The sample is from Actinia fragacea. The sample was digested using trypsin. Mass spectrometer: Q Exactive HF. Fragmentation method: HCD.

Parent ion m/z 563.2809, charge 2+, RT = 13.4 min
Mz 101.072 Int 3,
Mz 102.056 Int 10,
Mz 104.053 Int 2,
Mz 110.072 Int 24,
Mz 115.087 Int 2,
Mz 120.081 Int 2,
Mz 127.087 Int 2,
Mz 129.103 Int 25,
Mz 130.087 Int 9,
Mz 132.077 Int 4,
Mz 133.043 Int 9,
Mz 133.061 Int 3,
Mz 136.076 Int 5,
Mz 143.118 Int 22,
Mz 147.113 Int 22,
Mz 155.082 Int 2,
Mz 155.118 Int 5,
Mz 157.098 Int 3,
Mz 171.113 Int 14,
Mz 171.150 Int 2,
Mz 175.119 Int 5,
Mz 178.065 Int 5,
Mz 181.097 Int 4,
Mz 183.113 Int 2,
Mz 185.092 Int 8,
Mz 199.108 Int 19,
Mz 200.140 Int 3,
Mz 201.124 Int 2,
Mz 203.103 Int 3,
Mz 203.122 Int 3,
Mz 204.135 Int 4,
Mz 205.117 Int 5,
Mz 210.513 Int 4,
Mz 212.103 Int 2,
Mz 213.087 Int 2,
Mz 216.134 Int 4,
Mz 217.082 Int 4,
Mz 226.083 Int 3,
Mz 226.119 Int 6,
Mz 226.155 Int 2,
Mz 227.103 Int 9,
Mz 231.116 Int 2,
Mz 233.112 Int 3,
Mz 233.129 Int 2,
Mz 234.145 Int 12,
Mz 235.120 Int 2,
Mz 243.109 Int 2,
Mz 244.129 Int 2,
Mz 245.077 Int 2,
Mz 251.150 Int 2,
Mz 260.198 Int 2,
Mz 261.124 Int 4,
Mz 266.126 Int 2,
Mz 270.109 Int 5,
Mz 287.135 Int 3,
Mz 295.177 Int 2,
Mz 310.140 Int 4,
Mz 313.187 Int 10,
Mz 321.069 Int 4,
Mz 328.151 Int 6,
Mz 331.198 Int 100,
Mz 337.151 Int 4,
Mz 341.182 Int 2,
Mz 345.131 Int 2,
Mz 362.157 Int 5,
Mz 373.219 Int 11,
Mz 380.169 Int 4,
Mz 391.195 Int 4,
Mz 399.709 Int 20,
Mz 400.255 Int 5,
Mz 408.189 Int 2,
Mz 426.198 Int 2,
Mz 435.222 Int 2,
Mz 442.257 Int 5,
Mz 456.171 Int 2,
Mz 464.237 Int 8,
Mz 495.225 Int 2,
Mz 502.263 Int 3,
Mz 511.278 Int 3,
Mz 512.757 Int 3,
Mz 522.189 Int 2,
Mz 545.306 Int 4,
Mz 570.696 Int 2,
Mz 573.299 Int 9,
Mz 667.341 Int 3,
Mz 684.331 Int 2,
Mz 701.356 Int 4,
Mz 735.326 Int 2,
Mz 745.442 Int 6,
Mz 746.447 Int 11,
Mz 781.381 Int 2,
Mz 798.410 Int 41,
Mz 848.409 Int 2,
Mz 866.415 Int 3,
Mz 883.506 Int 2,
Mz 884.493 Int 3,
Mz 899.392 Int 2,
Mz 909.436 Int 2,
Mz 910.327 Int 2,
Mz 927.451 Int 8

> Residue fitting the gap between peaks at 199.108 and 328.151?
Measured gap 129.043 versus residue mass 129.043: a match to glutamate (E).

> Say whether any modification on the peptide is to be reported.
No, none.

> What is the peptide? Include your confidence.
TPEPQAEPTR
Estimated confidence: 99%

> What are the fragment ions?
798.410: y7, 399.709: y7++, 199.108: b2, 171.113: a2, 373.219: y3, 102.056: imm(E), 573.299: y5, 927.451: y8, 328.151: b3, 175.119: y1, 701.356: y6, 391.195: y7-NH3++, 310.140: b3-H2O, 181.097: b2-H2O, 502.263: y4, 101.072: imm(Q), 512.757: y9++, 781.381: y7-NH3, 909.436: y8-H2O, 735.326: b7-H2O, 684.331: y6-NH3, 426.198: internal EPQA

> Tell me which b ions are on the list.
b2 and b3.

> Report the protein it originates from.
Band 4.1-like protein 1 (LOC116288924, A0A6P8HGD4, Actinia tenebrosa), residues 658 to 667.

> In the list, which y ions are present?
y1, y3, y4, y5, y6, y7, y8 and y9.